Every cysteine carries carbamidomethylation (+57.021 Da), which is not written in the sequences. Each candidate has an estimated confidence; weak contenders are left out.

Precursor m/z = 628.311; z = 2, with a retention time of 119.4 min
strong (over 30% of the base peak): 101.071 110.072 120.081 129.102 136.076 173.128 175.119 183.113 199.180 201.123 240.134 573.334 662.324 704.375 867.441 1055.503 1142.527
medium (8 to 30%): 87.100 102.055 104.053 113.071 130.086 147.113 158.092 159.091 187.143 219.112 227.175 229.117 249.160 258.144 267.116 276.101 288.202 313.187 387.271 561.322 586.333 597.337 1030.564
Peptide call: ISGMYMGELVR
Probability correct: 0.99
Chemical formula: C54H90N14O16S2 | Matched intensity: 54% | Bonds covered: 8 of 10 | Species: Homo sapiens | Order not fixed by the main ion series: G7-E8, L9-V10
Annotation: {"y1": 175.12, "y3": 387.27, "y5": 573.33, "y6": 704.38, "y7": 867.44, "y9": 1055.50, "y10": 1142.53, "b2": 201.12, "b3": 258.14, "y1-NH3": 158.09, "b2-H2O": 183.11, "b3-H2O": 240.13, "a2": 173.13, "internal-SGM": 276.10, "imm E": 102.06, "imm M": 104.05, "imm Y": 136.08}

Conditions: The biological source of the sample is Homo sapiens. Fragmentation was done with HCD.